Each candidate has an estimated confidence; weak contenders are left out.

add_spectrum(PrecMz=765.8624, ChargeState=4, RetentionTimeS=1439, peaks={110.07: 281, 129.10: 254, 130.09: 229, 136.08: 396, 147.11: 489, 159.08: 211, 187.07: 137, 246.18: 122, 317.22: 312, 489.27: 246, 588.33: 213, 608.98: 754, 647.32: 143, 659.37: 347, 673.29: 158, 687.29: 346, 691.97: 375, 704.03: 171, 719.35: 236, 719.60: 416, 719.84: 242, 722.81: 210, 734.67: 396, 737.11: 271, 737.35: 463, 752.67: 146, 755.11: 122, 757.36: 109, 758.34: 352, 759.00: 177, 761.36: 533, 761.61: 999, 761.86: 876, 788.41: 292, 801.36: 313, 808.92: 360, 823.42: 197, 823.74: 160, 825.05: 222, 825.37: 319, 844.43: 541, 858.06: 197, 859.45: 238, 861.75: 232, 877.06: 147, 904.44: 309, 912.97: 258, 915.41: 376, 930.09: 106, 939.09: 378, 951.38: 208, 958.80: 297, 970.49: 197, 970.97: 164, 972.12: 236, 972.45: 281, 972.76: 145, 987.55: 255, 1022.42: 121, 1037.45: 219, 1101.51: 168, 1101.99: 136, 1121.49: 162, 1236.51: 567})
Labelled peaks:
147.11 y1+
246.18 y2+
317.22 y3+
489.27 y5+
588.33 y6+
659.37 y7+
788.41 y8+
859.45 y9+
987.55 y10+
808.92 y16++
844.43 y17++
912.97 y18++
608.98 y18+++
970.49 y19++
647.32 y19+++
704.03 y21+++
823.42 y24+++
861.75 y25+++
904.44 y26+++
958.80 y27+++
719.35 y27++++
737.11 y28++++
187.07 b2+
951.38 b8+
1022.42 b9+
1121.49 b10+
1236.51 b11+
687.29 b12++
722.81 b13++
1037.45 b19++
691.97 b19+++
1101.51 b20++
734.67 b20+++
758.34 b21+++
801.36 b22+++
825.05 b23+++
858.06 b24+++
877.06 b25+++
915.41 b26+++
939.09 b27+++
972.12 b28+++
129.10 y1-H2O+
130.09 y1-NH3+
159.08 a2+
761.36 precursor-H2O++++
761.61 precursor-NH3++++
110.07 imm(H)
136.08 imm(Y)
719.60 y27++++ M+1
719.84 y27++++ M+2
737.35 y28++++ M+1
761.86 precursor-NH3++++ M+1
Hits:
1) DAYQDSRDAVDHAADRTADKAEAVGDAVK (0.99)
Mods: none | Theoretical neutral mass: 3059.4180 Da | Error: +0.8 ppm | Matched intensity: 89% | Backbone bonds with an ion: 21 of 28 | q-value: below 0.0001 | Order not fixed by the main ion series: S6-D8, A14-D19

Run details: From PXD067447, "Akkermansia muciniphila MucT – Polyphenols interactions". This one is from Akkermansia muciniphila ATCC BAA-835. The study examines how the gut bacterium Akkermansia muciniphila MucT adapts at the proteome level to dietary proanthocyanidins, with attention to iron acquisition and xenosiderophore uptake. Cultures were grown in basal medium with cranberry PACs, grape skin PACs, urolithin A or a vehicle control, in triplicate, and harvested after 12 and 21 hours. The proteins underwent trypsin digestion. Acquisition: HCD on Orbitrap Exploris 480.